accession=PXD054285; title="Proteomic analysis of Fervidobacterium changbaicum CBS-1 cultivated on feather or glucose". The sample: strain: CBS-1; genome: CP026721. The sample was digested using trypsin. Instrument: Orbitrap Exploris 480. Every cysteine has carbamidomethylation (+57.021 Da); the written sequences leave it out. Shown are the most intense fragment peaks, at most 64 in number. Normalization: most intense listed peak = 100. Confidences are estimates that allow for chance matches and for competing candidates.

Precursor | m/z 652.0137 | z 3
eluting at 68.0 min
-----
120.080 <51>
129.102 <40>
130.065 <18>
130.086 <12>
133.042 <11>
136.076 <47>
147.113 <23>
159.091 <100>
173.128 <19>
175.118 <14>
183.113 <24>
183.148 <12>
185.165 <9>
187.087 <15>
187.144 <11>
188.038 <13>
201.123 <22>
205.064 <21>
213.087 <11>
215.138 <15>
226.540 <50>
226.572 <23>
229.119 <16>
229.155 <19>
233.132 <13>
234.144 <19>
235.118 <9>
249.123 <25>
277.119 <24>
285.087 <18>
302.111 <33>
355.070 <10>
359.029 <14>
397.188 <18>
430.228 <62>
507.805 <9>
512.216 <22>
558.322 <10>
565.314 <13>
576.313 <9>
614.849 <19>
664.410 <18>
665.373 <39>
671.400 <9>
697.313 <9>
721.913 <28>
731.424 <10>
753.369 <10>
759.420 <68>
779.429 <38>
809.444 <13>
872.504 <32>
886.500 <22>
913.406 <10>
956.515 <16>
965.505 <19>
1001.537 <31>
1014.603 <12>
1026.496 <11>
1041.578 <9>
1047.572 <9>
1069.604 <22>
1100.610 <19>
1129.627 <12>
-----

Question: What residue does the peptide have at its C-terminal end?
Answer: Lysine (K).

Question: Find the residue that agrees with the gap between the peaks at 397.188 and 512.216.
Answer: gap=115.028; residue=aspartate (D); residue mass=115.027

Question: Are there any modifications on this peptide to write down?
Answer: Affirmative: cyclisation to pyroglutamate on the N-terminus.

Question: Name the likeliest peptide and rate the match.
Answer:
  [-17.0265]-QVWDLTVDKSQLKPGEK (almost certain)

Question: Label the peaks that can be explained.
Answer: 129.102 -> y1-H2O | 130.086 -> y1-NH3 | 147.113 -> y1 | 159.091 -> imm. W | 183.113 -> a2 | 397.188 -> b3 | 430.228 -> y4 | 507.805 -> y9++ | 512.216 -> b4 | 558.322 -> y5 | 565.314 -> y10++ | 614.849 -> y11++ | 665.373 -> y12++ | 671.400 -> y6 | 721.913 -> y13++ | 779.429 -> y14++ | 886.500 -> y8 | 1014.603 -> y9 | 1129.627 -> y10